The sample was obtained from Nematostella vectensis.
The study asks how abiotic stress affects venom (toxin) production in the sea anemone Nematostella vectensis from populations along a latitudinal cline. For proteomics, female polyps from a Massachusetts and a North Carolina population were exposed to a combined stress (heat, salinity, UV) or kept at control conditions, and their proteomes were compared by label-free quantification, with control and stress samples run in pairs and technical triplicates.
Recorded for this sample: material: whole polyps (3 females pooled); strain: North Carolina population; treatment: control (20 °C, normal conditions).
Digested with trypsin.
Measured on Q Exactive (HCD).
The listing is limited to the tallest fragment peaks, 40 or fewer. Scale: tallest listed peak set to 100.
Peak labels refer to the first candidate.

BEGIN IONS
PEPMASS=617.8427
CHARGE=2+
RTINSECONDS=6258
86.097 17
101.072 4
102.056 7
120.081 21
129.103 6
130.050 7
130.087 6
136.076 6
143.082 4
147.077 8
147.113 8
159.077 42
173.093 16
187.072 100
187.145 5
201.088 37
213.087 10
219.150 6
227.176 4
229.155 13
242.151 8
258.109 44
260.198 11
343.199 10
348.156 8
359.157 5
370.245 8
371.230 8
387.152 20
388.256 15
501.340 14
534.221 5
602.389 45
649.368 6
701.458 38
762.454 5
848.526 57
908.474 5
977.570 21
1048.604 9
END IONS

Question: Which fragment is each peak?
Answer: Imm-L/I at 86.097; Imm-Q at 101.072; Imm-E at 102.056; Imm-F at 120.081; y1-H2O at 129.103; y1-NH3 at 130.087; int AA at 143.082; y1 at 147.113; a2 at 159.077; int AE-CO at 173.093; b2 at 187.072; int AE at 201.088; int IQ at 242.151; b3 at 258.109; y2 at 260.198; int TIQ at 343.199; int AEF at 348.156; a4 at 359.157; y3-H2O at 370.245; y3-NH3 at 371.230; b4 at 387.152; y3 at 388.256; y4 at 501.340; b5 at 534.221; y5 at 602.389; y6 at 701.458; y7 at 848.526; y8 at 977.570; y9 at 1048.604

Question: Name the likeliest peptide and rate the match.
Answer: DAAEFVTIQLK - firm, 99%

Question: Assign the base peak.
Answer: m/z 187.072 = b2; the first 2 residues (DA), charge 1+.

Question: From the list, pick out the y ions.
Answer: y1, y2, y3, y4, y5, y6, y7, y8 and y9.